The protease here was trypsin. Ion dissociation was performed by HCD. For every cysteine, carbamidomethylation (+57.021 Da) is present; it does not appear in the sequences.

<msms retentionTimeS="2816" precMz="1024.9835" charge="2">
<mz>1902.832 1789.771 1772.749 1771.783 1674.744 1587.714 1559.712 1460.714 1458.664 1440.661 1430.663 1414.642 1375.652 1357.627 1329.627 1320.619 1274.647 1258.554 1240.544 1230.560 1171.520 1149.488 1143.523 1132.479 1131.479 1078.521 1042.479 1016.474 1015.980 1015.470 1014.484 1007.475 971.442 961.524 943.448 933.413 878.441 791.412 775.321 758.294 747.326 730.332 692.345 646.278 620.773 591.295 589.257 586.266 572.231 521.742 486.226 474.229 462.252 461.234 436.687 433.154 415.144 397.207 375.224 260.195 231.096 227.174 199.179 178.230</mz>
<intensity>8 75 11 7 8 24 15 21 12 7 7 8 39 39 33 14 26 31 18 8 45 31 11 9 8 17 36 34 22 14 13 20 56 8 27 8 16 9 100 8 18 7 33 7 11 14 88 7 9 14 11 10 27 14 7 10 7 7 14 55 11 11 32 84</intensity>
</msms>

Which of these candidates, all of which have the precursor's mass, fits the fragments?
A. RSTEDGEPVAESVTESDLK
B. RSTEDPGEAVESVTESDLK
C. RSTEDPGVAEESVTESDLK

Candidate A, RSTEDGEPVAESVTESDLK.

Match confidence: near certain
Ions assigned:
  260.195 y(2)
  375.224 y(3)
  462.252 y(4)
  591.295 y(5)
  692.345 y(6)
  791.412 y(7)
  878.441 y(8)
  1007.475 y(9)
  1078.521 y(10)
  1274.647 y(12)
  1460.714 y(14)
  474.229 b(4)
  589.257 b(5)
  646.278 b(6)
  775.321 b(7)
  971.442 b(9)
  486.226 b(9)++
  1042.479 b(10)
  521.742 b(10)++
  1171.520 b(11)
  586.266 b(11)++
  1258.554 b(12)
  1357.627 b(13)
  1458.664 b(14)
  1587.714 b(15)
  1674.744 b(16)
  1789.771 b(17)
  1902.832 b(18)
  572.231 b(5)-NH3
  758.294 b(7)-NH3
  1240.544 b(12)-H2O
  620.773 b(12)-H2O++
  1440.661 b(14)-H2O
  1771.783 b(17)-H2O
  1772.749 b(17)-NH3
  747.326 a(7)
  943.448 a(9)
  1014.484 a(10)
  1143.523 a(11)
  1230.560 a(12)
  1329.627 a(13)
  1559.712 a(15)
  1015.980 precursor-H2O++
  1016.474 precursor-NH3++
  231.096 int TE
  397.207 int EPVA
  433.154 int STED